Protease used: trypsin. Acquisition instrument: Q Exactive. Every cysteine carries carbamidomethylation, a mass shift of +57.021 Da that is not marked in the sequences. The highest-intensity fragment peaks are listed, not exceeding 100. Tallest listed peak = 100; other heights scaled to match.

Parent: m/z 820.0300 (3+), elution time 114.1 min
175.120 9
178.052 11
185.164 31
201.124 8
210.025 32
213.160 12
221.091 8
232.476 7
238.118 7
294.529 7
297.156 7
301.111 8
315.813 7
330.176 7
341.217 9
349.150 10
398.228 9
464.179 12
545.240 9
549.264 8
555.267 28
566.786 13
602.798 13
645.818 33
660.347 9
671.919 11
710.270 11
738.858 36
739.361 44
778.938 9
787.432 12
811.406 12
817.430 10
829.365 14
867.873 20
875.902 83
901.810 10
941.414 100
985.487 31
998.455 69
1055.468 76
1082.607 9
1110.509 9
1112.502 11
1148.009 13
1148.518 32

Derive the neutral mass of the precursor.
Taking the proton mass 1.00728 off the m/z and then multiplying by 3 gives 2457.068 Da.

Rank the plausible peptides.
#1 YGQDLMNCWSAPFQTAPCRR (99%)

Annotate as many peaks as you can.
y15^2 at 941.414, y14^2 at 875.902, y17^2 at 1055.468, y12^2+i at 739.361, y12^2 at 738.858, y11^2 at 645.818, y19^2+i at 1148.518, y19^2 at 1148.009, y9^2 at 566.786, b4 at 464.179, b3 at 349.150, y18-H2O^2 at 1110.509, y1 at 175.120, internal-GQD at 301.111, b2 at 221.091, y5^2 at 330.176

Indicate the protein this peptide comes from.
DUF19 domain-containing protein (nspg-9, O17954), residues 173 to 192.

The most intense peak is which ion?
Identity of m/z 941.414: y15^2 - the last 15 residues (MNCWSAPFQTAPCRR), charge 2+.

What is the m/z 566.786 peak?
m/z 566.786 is labelled y9^2, which refers to the last 9 residues (PFQTAPCRR), charge 2+.

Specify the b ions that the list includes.
b2, b3 and b4.